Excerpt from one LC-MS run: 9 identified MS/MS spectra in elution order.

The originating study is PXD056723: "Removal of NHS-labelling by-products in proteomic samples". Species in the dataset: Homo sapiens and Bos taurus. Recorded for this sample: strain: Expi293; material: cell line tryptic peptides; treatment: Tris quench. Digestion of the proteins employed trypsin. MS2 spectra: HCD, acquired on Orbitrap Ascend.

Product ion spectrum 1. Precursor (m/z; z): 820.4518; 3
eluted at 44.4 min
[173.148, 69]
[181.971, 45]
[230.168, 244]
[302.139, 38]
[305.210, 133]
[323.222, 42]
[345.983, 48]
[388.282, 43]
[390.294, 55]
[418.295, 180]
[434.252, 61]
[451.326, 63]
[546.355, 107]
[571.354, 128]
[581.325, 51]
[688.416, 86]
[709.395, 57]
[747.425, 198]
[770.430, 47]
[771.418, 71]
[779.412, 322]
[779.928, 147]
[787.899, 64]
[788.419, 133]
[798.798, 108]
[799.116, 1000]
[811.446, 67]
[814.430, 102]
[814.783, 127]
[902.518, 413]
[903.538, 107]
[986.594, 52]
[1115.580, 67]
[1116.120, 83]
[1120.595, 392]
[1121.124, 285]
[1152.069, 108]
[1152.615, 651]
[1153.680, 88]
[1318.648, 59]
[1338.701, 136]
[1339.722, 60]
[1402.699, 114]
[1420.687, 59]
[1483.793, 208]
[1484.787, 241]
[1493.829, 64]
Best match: [TMTpro]-LQAAVDGPM[Oxidation]DK[TMTpro]K[TMTpro]EE
Assignment confidence: fairly high
Fragment assignments:
- 305.210: intact tag
- 390.294: a1
- 418.295: b1
- 546.355: b2
- 571.354: y4²⁺
- 688.416: b4
- 709.395: y3
- 770.430: y8-H2O²⁺
- 779.412: y8²⁺
- 799.116: precursor-CH4SO³⁺
- 814.783: precursor-NH3³⁺
- 902.518: b6
- 1318.648: b10
- 1483.793: y7-NH3
- 1484.787: y7-NH3 isotope
- 1493.829: y8-CH4SO

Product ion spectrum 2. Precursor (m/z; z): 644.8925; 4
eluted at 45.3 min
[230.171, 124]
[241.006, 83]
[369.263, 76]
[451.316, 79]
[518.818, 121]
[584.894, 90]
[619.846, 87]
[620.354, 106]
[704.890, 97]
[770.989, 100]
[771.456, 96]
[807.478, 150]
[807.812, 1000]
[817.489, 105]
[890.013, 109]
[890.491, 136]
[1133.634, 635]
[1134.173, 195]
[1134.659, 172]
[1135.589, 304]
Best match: [TMTpro]-K[TMTpro]SPDSDVAATLK[TMTpro]K[TMTpro]
Assignment confidence: fairly high
Fragment assignments:
- 369.263: b1²⁺
- 451.316: y1
- 518.818: b4²⁺
- 584.894: y5²⁺
- 619.846: b6²⁺
- 704.890: b8²⁺
- 770.989: y9²⁺

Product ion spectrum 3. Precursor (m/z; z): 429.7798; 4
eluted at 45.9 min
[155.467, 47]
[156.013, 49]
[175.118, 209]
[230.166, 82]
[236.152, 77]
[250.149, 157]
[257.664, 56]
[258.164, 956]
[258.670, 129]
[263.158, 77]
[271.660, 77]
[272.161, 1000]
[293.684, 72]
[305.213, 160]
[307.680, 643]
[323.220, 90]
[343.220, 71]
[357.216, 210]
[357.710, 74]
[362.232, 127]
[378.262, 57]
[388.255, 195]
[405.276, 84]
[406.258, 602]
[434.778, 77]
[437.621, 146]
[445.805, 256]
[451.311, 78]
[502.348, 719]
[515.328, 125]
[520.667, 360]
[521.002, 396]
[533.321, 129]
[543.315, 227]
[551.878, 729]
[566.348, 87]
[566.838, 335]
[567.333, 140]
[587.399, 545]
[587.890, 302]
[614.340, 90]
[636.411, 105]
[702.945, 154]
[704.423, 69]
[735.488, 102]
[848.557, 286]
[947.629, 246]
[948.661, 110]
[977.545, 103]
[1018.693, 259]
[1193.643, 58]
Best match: [TMTpro]-THAVLVALK[TMTpro]R
Assignment confidence: high
Fragment assignments:
- 175.118: y1
- 263.158: b2-H2O²⁺
- 272.161: b2²⁺
- 305.213: intact tag
- 307.680: b3²⁺
- 357.216: b4²⁺
- 378.262: a1
- 406.258: b1
- 437.621: y9³⁺
- 445.805: y5²⁺
- 502.348: y6²⁺
- 543.315: b2
- 551.878: y7²⁺
- 587.399: y8²⁺

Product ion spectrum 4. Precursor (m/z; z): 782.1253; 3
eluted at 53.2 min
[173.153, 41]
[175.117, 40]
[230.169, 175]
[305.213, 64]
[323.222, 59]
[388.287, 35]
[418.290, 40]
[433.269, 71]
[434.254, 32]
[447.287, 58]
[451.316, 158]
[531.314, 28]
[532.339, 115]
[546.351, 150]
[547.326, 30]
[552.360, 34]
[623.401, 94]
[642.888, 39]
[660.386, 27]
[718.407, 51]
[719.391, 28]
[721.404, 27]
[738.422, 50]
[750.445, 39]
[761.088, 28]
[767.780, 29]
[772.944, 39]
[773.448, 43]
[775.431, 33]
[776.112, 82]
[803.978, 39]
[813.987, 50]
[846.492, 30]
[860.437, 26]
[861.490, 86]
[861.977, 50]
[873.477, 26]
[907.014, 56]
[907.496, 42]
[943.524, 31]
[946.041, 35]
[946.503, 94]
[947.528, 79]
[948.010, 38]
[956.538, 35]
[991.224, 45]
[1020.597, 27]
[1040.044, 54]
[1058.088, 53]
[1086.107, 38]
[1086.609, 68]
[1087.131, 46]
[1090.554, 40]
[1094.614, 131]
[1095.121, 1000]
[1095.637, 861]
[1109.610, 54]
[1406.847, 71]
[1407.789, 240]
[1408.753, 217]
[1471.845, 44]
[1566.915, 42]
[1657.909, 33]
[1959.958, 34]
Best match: [TMTpro]-GAVWGATLNK[TMTpro]DATK[TMTpro]
Assignment confidence: high
Fragment assignments:
- 305.213: intact tag
- 433.269: b2
- 451.316: y1
- 532.339: b3
- 552.360: y2
- 623.401: y3
- 642.888: y6²⁺
- 718.407: b4
- 721.404: y4-NH3
- 738.422: y4
- 775.431: b5
- 776.112: precursor-H2O³⁺
- 803.978: b10²⁺
- 813.987: y10²⁺
- 846.492: b6
- 861.490: b11²⁺
- 907.014: y11²⁺
- 947.528: b7
- 956.538: y12²⁺

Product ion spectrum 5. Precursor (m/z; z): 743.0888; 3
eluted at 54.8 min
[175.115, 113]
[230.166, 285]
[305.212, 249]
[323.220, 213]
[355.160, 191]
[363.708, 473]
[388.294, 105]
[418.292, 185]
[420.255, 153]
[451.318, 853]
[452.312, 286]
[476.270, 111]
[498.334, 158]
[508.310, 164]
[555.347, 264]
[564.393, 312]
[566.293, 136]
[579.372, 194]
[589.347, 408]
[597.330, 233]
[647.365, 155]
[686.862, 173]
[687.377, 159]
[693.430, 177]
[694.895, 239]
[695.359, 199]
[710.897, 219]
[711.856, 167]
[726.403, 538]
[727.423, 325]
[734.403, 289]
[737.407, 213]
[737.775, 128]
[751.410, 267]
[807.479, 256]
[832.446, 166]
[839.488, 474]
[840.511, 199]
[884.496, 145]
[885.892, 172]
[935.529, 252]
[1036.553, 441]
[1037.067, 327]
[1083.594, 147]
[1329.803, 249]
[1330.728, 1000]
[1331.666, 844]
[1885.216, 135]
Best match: [TMTpro]-NGLHLPEQVQNEIK[TMTpro]
Assignment confidence: high
Fragment assignments:
- 305.212: intact tag
- 355.160: int PEQ
- 363.708: b4²⁺
- 420.255: b5²⁺
- 451.318: y1
- 476.270: b2
- 564.393: y2
- 597.330: b8²⁺
- 693.430: y3
- 694.895: y9²⁺
- 710.897: b10²⁺
- 737.407: precursor-NH3³⁺
- 807.479: y4
- 832.446: b12²⁺
- 839.488: b5
- 935.529: y5

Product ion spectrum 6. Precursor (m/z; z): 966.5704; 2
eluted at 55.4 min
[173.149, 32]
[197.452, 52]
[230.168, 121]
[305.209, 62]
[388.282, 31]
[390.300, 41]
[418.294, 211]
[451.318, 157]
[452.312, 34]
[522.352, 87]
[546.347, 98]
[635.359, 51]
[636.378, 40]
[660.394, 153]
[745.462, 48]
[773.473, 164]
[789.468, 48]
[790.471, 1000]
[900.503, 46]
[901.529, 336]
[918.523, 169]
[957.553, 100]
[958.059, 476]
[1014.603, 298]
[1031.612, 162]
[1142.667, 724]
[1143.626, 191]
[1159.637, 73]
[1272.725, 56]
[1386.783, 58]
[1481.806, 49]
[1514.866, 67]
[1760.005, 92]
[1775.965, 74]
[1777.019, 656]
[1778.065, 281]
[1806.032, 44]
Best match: [TMTpro]-LQNLQLQPGNAK[TMTpro]
Assignment confidence: high
Fragment assignments:
- 305.209: intact tag
- 390.300: a1
- 418.294: b1
- 451.318: y1
- 522.352: y2
- 546.347: b2
- 660.394: b3
- 773.473: b4
- 790.471: y5
- 901.529: b5
- 918.523: y6
- 957.553: precursor-H2O²⁺
- 958.059: precursor-NH3²⁺
- 1014.603: y7-NH3
- 1031.612: y7
- 1142.667: b7
- 1272.725: y9
- 1386.783: y10
- 1481.806: b11
- 1514.866: y11

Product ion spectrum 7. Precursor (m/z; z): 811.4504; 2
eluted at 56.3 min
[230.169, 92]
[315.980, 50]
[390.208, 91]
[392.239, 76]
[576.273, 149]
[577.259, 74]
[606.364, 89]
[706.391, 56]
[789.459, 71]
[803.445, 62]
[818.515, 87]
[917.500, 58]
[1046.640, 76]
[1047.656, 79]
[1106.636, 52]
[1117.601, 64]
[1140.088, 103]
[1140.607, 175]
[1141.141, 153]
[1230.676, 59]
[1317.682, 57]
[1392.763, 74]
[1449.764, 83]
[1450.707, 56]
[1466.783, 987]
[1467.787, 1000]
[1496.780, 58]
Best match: [TMTpro]-SITVLVEGENTR
Assignment confidence: fairly high
Fragment assignments:
- 390.208: y3
- 392.239: b1
- 576.273: y5
- 818.515: b5
- 1046.640: b7
- 1117.601: y10
- 1230.676: y11

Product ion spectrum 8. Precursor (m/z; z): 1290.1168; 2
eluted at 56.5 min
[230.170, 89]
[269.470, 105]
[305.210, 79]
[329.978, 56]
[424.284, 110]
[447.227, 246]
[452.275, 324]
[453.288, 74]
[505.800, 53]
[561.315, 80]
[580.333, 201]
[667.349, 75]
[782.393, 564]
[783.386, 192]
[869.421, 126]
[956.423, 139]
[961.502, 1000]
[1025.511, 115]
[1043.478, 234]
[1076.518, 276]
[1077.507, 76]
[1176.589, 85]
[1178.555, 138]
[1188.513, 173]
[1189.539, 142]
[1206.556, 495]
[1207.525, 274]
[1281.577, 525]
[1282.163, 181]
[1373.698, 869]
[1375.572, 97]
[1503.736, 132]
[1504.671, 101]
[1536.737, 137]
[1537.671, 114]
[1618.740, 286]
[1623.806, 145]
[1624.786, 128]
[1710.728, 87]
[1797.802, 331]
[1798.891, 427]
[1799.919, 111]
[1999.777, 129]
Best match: [TMTpro]-FQSDSSSYPTVDSNSLLGQSR
Assignment confidence: high
Fragment assignments:
- 305.210: intact tag
- 424.284: a1
- 447.227: y4
- 452.275: b1
- 580.333: b2
- 782.393: b4
- 869.421: b5
- 961.502: y9
- 1043.478: b7
- 1076.518: y10
- 1178.555: a8
- 1189.539: b8-NH3
- 1206.556: b8
- 1373.698: y13
- 1503.736: b11
- 1536.737: y14
- 1618.740: b12
- 1623.806: y15

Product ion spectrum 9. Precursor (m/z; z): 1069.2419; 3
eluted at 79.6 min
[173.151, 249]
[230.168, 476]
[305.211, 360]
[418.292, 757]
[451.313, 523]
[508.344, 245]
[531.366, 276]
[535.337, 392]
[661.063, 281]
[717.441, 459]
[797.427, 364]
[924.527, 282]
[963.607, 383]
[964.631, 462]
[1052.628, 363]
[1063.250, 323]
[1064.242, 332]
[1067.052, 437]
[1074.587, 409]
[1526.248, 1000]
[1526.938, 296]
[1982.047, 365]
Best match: [TMTpro]-ILADLEDYLNELWEDK[TMTpro]EGK[TMTpro]
Assignment confidence: fairly high
Fragment assignments:
- 305.211: intact tag
- 418.292: b1
- 451.313: y1
- 508.344: y2
- 531.366: b2
- 535.337: y4²⁺
- 717.441: b4
- 1052.628: y4-NH3
- 1063.250: precursor-H2O³⁺
- 1074.587: b7